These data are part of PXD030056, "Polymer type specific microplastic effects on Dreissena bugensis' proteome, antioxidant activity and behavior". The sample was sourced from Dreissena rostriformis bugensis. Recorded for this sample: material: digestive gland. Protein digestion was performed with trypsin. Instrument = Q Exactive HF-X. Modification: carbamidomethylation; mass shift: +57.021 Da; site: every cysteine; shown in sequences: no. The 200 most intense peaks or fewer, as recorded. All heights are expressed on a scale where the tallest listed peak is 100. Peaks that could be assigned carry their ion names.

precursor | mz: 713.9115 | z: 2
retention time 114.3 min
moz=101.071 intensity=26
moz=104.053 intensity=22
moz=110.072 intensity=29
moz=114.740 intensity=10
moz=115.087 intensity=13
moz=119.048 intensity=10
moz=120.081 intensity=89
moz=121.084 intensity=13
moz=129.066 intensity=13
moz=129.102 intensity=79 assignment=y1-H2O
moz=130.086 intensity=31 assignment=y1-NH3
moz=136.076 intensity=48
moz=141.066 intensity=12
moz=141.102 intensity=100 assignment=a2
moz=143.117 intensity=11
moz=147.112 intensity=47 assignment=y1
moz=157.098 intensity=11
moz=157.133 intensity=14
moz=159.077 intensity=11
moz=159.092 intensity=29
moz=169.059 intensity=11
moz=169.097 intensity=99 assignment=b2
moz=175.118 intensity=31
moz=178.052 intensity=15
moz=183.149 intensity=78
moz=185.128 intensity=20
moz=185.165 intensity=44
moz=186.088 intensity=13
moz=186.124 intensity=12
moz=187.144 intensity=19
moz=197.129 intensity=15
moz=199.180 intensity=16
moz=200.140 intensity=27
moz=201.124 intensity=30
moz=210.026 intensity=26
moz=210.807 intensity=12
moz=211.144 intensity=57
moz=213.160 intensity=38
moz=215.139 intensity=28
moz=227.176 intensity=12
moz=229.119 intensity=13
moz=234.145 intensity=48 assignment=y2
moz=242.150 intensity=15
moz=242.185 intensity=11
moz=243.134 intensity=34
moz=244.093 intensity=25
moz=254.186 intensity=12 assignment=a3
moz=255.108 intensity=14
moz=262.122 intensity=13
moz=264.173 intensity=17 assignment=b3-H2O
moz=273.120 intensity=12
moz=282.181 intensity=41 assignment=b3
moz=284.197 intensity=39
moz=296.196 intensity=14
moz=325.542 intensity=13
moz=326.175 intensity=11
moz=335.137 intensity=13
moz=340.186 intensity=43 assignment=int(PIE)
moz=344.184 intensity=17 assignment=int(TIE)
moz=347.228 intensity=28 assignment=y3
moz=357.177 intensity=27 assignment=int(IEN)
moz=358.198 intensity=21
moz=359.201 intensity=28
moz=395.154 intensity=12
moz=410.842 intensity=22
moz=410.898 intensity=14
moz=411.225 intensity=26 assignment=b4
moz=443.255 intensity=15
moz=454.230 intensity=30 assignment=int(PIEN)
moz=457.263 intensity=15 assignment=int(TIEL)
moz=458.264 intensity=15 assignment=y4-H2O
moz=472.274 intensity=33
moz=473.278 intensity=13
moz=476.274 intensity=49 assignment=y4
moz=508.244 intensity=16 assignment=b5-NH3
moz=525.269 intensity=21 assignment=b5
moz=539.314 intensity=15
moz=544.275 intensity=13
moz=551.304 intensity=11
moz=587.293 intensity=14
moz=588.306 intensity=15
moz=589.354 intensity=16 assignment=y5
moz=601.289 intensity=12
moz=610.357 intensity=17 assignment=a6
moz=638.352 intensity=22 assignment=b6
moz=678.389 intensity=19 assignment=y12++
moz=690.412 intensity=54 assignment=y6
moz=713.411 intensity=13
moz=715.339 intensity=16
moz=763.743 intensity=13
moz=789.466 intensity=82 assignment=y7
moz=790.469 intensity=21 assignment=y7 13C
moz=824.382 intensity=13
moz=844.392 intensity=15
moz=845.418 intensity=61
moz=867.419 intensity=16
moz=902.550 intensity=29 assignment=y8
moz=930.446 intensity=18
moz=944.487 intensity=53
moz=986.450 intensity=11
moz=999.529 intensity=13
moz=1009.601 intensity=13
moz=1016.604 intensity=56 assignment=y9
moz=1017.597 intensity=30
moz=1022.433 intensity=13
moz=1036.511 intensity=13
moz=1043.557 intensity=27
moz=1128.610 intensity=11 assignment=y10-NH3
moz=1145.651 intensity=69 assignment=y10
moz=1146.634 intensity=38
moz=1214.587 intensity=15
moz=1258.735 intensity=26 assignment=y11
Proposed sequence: APIENIVTIELSK
Certainty: very strong, 99%
Other candidates: none in contention
Molecular formula: C64H111N15O21; Calculated mass: 1425.8079 Da; Bonds covered: 12 of 12; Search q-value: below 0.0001; Protein match: PDZ domain-containing protein (DPMN_134996, A0A9D4G331); Residues the ladder does not order: none